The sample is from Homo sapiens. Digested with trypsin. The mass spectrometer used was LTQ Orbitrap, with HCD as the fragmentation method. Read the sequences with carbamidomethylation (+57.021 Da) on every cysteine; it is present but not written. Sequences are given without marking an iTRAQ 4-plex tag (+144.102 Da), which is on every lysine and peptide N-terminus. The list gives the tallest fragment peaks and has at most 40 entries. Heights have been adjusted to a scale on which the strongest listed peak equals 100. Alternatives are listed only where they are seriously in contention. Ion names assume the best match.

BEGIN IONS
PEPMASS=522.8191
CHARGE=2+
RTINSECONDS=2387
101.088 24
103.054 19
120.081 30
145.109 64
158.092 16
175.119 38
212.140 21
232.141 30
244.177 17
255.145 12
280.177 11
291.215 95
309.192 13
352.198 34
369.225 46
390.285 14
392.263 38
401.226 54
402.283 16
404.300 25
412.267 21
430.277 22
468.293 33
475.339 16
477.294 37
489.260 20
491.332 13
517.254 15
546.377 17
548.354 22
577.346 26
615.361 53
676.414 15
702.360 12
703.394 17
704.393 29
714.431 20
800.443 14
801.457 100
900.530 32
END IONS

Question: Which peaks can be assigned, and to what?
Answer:
y1 +R 175.119
y3 +PP 369.225
y4 +V 468.293
y5 +F 615.361
y6 +V 714.431
y7 +S 801.457
b1 +V 244.177
b3 +SV 430.277
b4 +F 577.346
b5 +V 676.414
y1-NH3 158.092
y2-NH3 255.145
y3-NH3 352.198
b3-H2O 412.267
a3 402.283
imm(F) 120.081
cleaved tag 145.109

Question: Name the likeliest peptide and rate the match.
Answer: {"VSVFVPPR": "99%"}

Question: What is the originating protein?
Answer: Immunoglobulin heavy constant mu (IGHM, P01871), residues 113 to 120; number of other genes with the same peptide: 1.